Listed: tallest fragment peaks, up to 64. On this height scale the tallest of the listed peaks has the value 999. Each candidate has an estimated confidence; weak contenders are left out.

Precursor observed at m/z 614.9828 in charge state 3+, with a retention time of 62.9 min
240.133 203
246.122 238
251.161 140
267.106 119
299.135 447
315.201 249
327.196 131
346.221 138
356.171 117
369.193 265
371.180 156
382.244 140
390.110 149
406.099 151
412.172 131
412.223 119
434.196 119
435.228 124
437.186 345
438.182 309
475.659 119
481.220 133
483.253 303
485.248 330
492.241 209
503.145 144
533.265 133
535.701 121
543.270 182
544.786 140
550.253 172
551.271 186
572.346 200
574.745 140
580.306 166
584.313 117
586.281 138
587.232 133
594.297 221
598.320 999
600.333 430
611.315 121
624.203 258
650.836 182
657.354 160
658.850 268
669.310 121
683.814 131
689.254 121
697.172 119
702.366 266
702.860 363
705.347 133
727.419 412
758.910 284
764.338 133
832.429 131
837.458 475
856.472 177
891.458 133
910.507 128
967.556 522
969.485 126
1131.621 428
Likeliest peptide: YYLSWYLQKPGEAPK [90%]
PTMs: none
Chemical formula: C90H127N19O23
Calculated mass: 1841.9352 Da
Matched intensity: 26%
Backbone bonds with an ion: 6 of 14
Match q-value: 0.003
Order not fixed by the main ion series: W5-Y6, L7-K9, P10-E12, A13-K15
Marked peaks:
315.201	y3
598.320	y6
967.556	y9
658.850	y11^2
702.366	y12^2
758.910	y13^2
483.253	y5-H2O
580.306	y6-H2O
299.135	a2
412.223	a3

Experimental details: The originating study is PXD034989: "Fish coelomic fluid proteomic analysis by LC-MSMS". Proteolytic enzyme: trypsin. For these measurements the instrument was timsTOF Pro.